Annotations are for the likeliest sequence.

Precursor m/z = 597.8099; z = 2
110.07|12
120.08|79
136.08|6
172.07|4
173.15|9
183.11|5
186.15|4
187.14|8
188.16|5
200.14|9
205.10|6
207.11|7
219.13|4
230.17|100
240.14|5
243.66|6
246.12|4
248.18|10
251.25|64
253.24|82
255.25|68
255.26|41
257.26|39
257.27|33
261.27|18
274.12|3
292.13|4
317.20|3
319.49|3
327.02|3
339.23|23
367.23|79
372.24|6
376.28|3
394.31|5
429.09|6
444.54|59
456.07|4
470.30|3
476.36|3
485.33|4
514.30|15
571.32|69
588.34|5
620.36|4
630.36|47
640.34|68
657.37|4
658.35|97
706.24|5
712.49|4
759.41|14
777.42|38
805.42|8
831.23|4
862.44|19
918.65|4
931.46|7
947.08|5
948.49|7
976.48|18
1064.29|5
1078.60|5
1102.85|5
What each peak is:
mz,ion
219.13,y2 +LS
367.23,b1 +(tmt)-H
514.30,b2 +F
571.32,b3 +G
658.35,b4 +S
805.42,b5 +F
862.44,b6 +G
976.48,b7 +N
640.34,b4-H2O
339.23,a1
630.36,a4
777.42,a5
948.49,a7
274.12,FGS-H2O internal
292.13,FGS internal
110.07,Imm-H
120.08,Imm-F
230.17,intact tag
Candidate peptides:
- (tmt)-HFGSFGNLS (confidence 0.99)
Elemental formula: C52[13C]4H80N13[15N]O15
Precursor mass error: +1.7 ppm
Intensity explained: 53%
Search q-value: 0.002
Protein: Hemoglobin subunit epsilon 1 (A0A3Q2GKV3)
Residues: 42-50
Organism: Cyprinodon variegatus
Measured neutral mass: 1193.605 Da

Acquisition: The sample was sourced from Cyprinodon variegatus. Sample conditions: run type: fraction series; material: liver; sex: male; TMT mix: 5 ethinyl estradiol 100 ng/L pools and 5 solvent control (DMSO) pools; time: 7 days exposure. The proteins were cleaved with trypsin. Spectra from LTQ Orbitrap Elite.